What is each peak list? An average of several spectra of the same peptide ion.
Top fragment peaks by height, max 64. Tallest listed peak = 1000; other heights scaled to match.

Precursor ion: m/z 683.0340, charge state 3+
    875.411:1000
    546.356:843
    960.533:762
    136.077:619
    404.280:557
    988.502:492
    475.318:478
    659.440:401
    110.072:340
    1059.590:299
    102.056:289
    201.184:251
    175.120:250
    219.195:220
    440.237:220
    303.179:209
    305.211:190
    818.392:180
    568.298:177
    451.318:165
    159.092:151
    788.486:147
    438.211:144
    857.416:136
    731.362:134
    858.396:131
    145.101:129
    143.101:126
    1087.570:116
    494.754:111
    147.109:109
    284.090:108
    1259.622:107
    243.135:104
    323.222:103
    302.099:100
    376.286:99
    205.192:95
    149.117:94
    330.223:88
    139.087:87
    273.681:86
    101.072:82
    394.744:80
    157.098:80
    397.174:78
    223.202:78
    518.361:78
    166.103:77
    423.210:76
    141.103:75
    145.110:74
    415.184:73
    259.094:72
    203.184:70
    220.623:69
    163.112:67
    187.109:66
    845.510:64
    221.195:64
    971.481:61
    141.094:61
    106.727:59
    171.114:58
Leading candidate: (+304.21)-VAALEGDVLGSYQHGAR
Confidence: 99%
Alternative assignments: none close
Molecular formula: C82[13C]7H143N26[15N]O28
Monoisotopic mass: 2046.0801 Da
Share of listed intensity explained: 77%
Backbone bonds with an ion: 15 of 16
Protein: Elongation factor Ts (tsf, P0A6P1)
Protein positions: 135-151
Stretches of unproven order: G15-A16
Ions assigned: 101.072 [imm. Q]; 102.056 [imm. E]; 110.072 [imm. H]; 136.077 [imm. Y]; 171.114 [int LG]; 175.120 [y1]; 220.623 [y4 2+]; 243.135 [int LE]; 284.090 [int EGD-H2O]; 302.099 [int EGD]; 303.179 [y3]; 305.211 [cleaved tag]; 376.286 [a1]; 404.280 [b1]; 415.184 [int LEGD]; 423.210 [y4-NH3]; 438.211 [y8 2+]; 440.237 [y4]; 475.318 [b2]; 494.754 [y9 2+]; 518.361 [a3]; 546.356 [b3]; 568.298 [y5]; 659.440 [b4]; 731.362 [y6]; 788.486 [b5]; 818.392 [y7]; 845.510 [b6]; 857.416 [y8-H2O]; 858.396 [y8-NH3]; 875.411 [y8]; 960.533 [b7]; 971.481 [y9-NH3]; 988.502 [y9]; 1059.590 [b8]; 1087.570 [y10]; 1259.622 [y12]

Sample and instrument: Sample source (organism): Escherichia coli. Acquired with HCD fragmentation.